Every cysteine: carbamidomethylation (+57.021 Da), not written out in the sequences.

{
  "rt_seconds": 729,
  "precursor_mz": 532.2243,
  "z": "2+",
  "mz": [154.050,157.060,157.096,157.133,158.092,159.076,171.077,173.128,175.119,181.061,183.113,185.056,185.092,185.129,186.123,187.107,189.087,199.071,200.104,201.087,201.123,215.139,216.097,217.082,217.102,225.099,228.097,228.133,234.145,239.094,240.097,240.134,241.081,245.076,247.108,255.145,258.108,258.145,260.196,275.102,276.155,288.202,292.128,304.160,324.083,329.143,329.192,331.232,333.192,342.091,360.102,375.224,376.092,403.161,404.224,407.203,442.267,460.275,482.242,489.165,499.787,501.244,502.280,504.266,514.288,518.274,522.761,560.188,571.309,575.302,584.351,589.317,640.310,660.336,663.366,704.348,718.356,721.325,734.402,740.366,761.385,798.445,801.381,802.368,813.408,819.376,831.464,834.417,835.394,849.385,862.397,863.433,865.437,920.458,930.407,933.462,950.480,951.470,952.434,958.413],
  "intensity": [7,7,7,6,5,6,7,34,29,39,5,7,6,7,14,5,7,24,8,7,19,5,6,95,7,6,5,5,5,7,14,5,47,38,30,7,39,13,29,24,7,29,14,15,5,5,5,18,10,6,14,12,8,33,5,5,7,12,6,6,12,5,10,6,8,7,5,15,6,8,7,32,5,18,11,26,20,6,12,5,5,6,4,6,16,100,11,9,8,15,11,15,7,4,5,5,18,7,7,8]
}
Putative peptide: DEDDEEALK (secure, 99%)
PTMs: none
Error: -1.2 ppm
Backbone bonds with an ion: 6 of 8
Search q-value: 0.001
Precursor neutral mass: 1062.434 Da
Order not shown by the fragments: D1-E2, L8-K9
Assigned peaks:
a2 217.082
b2 245.076
y2 260.196
y3 331.232
b3-H2O 342.091
b3 360.102
y4-H2O 442.267
y4 460.275
y5-H2O 571.309
y5 589.317
y6 704.348
y7 819.376
y8-H2O 930.407

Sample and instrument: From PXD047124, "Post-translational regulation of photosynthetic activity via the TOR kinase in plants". Material from Nicotiana benthamiana was analysed. Recorded for this sample: material: leaf; treatment: biotin labelling; extract: streptavidin enrichment of biotinylated proteins. Peptides were generated by digestion with trypsin. The fragmentation method was HCD, and the measurements were made on Q Exactive.